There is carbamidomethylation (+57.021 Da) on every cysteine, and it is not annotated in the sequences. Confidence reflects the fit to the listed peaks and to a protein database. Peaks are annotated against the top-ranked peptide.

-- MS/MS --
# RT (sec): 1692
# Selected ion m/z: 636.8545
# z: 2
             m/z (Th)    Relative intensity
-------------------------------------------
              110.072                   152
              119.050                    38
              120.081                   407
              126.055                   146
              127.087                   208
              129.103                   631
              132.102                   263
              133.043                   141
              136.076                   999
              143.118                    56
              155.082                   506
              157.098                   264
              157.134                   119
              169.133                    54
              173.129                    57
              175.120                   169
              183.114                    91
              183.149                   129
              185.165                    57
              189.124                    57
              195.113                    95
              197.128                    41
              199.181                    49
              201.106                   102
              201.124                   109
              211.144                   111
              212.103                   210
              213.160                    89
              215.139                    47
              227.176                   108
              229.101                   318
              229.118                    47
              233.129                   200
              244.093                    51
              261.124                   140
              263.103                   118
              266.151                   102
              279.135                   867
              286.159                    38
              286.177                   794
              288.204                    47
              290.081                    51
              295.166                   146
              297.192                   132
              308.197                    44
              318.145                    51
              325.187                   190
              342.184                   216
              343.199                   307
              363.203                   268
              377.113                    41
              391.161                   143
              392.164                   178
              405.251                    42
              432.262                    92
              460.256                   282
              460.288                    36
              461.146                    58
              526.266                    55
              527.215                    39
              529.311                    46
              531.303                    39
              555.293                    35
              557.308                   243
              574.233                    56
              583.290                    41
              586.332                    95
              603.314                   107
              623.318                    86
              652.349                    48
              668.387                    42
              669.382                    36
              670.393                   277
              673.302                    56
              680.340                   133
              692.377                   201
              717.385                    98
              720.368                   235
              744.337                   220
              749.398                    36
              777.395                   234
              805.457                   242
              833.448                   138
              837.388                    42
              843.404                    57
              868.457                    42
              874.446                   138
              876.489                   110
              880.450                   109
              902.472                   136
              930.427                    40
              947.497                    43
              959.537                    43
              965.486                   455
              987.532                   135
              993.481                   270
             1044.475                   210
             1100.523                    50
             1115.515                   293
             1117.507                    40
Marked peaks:
132.102  y1
189.124  y2
286.177  y3
343.199  y4
603.314  y6
868.457  y9
211.144  b2
308.197  b3
405.251  b4
670.393  b7
987.532  b10
325.187  y4-H2O
183.149  a2
959.537  a10
212.103  int GPG
266.151  int PPA
318.145  int PYG
363.203  int PPPA
460.256  int PPPPA
526.266  int PPAPY
557.308  int PPPPPA
583.290  int PPAPYG
623.318  int PPPAPY
136.076  imm(Y)
What it could be:
1) IPPPPPAPYGPGI (confidence 0.99)
Formula: C63H93N13O15
Monoisotopic mass: 1271.6914 Da
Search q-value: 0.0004
Organism: Homo sapiens
Residues whose order the peaks leave open: I1-P2, P5-A7, P8-Y9

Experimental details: The origin of the sample is Homo sapiens. Sample conditions: material: sputum. Peptides were generated by digestion with trypsin. These spectra were measured on Q Exactive HF.